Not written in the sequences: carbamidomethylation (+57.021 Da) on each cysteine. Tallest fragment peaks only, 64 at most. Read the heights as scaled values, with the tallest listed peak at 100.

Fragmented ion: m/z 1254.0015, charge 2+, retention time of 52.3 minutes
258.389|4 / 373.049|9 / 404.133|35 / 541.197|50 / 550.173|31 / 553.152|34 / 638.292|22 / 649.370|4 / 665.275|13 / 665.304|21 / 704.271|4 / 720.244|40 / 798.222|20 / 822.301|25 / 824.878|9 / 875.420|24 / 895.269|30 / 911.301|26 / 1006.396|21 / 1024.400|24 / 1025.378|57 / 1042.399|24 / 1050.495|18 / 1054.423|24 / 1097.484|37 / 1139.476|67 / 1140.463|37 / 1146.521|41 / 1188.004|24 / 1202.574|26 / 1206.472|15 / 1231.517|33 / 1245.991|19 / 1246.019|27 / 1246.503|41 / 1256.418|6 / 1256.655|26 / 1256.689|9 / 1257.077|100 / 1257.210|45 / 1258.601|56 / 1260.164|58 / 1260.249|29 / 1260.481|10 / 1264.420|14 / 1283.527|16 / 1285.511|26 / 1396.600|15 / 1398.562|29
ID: CCETSCILSLGSVCNTGLCCR
Posterior probability: 0.90
Could also be: -
PTMs: only the fixed ones; Molecular formula: C95H163N31O36S6; Monoisotopic mass: 2506.0201 Da; Mass error: -12.6 ppm; Matched intensity: 16%; Cleavages seen: 7 of 20; Order taken from the database: C1-C6, G11-S12, V13-T16, G17-R21
Fragment matches:
665.275 y5
1139.476 y9
1283.527 y11
1396.600 y12
798.222 b6
911.301 b7
1024.400 b8
1006.396 b8-H2O
1206.472 b10-H2O

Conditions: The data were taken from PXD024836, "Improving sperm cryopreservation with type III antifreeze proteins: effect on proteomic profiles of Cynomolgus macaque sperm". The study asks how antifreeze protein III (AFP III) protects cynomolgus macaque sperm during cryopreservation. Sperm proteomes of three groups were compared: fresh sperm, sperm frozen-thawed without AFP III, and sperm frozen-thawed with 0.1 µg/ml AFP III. Experimental condition: organism: Macaca fascicularis; material: sperm. Proteins were cut into peptides with trypsin. Spectra from timsTOF Pro.